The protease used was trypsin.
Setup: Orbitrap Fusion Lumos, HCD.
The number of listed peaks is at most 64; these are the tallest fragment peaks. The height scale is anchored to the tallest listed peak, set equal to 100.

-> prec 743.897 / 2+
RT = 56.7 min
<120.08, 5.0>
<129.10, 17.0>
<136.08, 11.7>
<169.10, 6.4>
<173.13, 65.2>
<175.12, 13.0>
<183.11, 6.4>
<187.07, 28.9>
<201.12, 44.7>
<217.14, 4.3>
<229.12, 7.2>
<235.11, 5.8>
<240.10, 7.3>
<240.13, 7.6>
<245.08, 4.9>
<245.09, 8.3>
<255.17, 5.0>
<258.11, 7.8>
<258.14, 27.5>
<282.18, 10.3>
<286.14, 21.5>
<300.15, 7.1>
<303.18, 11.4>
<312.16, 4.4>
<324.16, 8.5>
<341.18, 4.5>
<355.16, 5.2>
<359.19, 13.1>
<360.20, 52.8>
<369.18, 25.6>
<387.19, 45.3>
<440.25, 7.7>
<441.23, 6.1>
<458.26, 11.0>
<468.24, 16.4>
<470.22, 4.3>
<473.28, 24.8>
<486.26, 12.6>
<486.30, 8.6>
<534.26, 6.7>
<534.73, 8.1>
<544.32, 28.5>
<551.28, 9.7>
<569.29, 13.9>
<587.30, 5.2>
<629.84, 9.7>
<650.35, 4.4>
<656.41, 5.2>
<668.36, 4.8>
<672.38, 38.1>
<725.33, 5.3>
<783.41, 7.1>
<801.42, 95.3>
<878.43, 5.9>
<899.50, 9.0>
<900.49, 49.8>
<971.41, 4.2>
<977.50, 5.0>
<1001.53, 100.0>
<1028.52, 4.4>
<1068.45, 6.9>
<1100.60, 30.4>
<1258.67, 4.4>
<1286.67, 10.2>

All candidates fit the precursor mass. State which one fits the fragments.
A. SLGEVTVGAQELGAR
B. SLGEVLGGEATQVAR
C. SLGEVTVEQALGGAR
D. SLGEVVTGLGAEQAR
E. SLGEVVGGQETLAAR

C fits best.

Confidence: 0.99
Matched peaks:
- 173.13: a2
- 175.12: y1
- 183.11: b2-H2O
- 187.07: int GE
- 201.12: b2
- 229.12: int EV
- 240.10: int EQ-H2O
- 240.13: b3-H2O
- 258.11: int EQ
- 258.14: b3
- 286.14: int GEV
- 300.15: int LGE
- 303.18: y3
- 359.19: a4
- 360.20: y4
- 369.18: b4-H2O
- 387.19: b4
- 458.26: a5
- 468.24: b5-H2O
- 473.28: y5
- 486.26: b5
- 544.32: y6
- 569.29: b6-H2O
- 587.30: b6
- 668.36: b7-H2O
- 672.38: y7
- 783.41: y8-H2O
- 801.42: y8
- 900.49: y9
- 1001.53: y10
- 1100.60: y11
- 1286.67: y13